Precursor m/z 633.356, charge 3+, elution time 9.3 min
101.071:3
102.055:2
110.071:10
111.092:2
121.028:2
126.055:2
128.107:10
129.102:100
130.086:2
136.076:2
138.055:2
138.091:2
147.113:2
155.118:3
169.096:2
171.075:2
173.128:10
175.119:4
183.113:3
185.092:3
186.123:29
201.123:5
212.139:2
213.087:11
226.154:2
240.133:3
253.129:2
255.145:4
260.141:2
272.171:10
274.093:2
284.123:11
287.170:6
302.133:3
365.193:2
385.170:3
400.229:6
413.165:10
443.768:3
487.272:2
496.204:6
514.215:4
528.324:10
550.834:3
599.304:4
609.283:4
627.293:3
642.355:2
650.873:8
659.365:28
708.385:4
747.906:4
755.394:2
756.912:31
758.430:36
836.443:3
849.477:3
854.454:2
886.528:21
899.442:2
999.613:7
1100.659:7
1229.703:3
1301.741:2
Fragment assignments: immonium Q 101.071, immonium E 102.055, a(2) 173.128, y(1) 175.119, b(2)-H2O 183.113, int PD-CO 185.092, int GK 186.123, b(2) 201.123, int PD 213.087, int KP 226.154, b(3)-H2O 240.133, y(2)-NH3 255.145, int MK 260.141, y(2) 272.171, int PDA 284.123, int TGK 287.170, int AET 302.133, y(3) 400.229, int PDAE 413.165, y(7)++ 443.768, int VMKQ 487.272, int PDAET 514.215, y(4) 528.324, y(9)++ 550.834, int PDAETL 627.293, y(11)-NH3++ 642.355, y(11)++ 650.873, y(5) 659.365, y(12)++ 708.385, y(13)-H2O++ 747.906, y(13)++ 756.912, y(6) 758.430, y(15)++ 849.477, y(7) 886.528, b(9) 899.442, y(8) 999.613, y(9) 1100.659, y(10) 1229.703
Candidate: VTGKPDAETLKVMKQPR (0.99)
Chemical formula: C82H144N24O25S; Monoisotopic mass: 1897.0455 Da; Share of listed intensity explained: 64%; Residues the ladder does not order: V1-T2, G3-K4

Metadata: Taxonomy: Homo sapiens. Conditions of this sample: strain: HUVEC (primary human umbilical vein endothelial cells); treatment: untreated; method: shotgun LC-MS/MS, Q Exactive. Proteins were cut into peptides with trypsin. Which fragmentation method? HCD.